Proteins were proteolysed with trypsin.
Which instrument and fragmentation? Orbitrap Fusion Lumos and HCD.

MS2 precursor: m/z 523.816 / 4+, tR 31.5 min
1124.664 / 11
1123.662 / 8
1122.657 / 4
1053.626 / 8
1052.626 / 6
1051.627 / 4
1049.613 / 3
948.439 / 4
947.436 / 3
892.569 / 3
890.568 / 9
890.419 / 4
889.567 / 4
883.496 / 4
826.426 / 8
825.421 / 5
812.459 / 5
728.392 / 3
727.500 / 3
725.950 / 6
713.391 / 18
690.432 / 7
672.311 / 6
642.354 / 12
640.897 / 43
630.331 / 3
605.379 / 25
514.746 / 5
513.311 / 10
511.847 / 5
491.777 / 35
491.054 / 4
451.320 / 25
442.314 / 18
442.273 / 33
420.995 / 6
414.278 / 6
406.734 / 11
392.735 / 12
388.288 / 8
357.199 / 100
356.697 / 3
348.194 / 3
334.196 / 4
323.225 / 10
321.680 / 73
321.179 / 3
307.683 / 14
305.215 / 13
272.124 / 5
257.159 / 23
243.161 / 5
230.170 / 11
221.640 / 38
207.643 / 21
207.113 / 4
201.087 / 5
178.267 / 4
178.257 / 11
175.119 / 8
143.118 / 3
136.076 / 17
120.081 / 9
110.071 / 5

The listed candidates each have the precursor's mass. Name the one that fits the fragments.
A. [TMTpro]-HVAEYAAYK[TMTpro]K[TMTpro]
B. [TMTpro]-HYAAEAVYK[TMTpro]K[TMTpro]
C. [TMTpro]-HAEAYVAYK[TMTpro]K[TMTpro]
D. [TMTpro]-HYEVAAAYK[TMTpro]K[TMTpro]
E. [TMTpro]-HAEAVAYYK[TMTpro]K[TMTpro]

E: [TMTpro]-HAEAVAYYK[TMTpro]K[TMTpro]. b and y ions that find a matching peak: 4 for A, 4 for B, 12 for C, 4 for D and 17 for E.

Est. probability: 99%
Peak annotations: y1 451.320 | y2^2 442.314 | y4^2 605.379 | y5^2 640.897 | y6^2 690.432 | y7^2 725.950 | b1 442.273 | b1^2 221.640 | b2 513.311 | b2^2 257.159 | b3 642.354 | b3^2 321.680 | b4 713.391 | b4^2 357.199 | b5 812.459 | b5^2 406.734 | b6 883.496 | b4-18^2 348.194 | a1 414.278 | AE internal 201.087 | AEA internal 272.124 | Imm-H 110.071 | Imm-Y 136.076 | cleaved tag 305.215